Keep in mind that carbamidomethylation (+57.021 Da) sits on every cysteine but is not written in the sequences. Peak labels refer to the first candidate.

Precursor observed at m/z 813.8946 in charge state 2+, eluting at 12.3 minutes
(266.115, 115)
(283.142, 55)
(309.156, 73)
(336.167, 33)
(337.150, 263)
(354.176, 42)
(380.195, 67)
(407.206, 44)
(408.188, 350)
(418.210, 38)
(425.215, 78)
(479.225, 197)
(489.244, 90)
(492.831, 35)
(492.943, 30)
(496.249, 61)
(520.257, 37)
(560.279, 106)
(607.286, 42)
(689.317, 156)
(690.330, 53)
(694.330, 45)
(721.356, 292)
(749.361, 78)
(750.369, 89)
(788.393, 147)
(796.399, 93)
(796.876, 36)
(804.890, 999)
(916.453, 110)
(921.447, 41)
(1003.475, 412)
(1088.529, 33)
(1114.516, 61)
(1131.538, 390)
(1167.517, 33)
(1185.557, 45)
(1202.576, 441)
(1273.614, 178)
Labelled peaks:
y3	418.210
y4	489.244
y5	560.279
y6	689.317
y7	788.393
y8	916.453
y9	1003.475
y10	1131.538
y11	1202.576
y12	1273.614
y14^2	721.356
b3	283.142
b4	354.176
b5	425.215
b6	496.249
y10-NH3	1114.516
y11-NH3	1185.557
b3-NH3	266.115
b4-H2O	336.167
b4-NH3	337.150
b5-H2O	407.206
b5-NH3	408.188
b6-NH3	479.225
b7-NH3	607.286
b10-NH3	921.447
parent-H2O^2	804.890
Candidate peptides:
1. QGPAAAQSQVEAAQDR, 0.99
Error: -0.7 ppm; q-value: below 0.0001; From protein: Non-ribosomal peptide synthase (MXAN_4532, Q1D3S3); Taxon: Myxococcus xanthus; Order taken from the database: Q1-G2, Q14-R16

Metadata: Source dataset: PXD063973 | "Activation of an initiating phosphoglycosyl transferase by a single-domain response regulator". Sample species: Myxococcus xanthus DK 1622. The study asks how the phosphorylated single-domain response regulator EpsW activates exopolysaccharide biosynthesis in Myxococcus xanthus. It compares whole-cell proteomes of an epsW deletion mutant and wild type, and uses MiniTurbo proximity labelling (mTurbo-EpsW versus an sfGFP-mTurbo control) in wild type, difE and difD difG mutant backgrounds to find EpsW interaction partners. Sample conditions: strain: DK1622 background; material: cells. Proteins were proteolysed with trypsin. Run on Orbitrap Exploris 480, fragmented with HCD.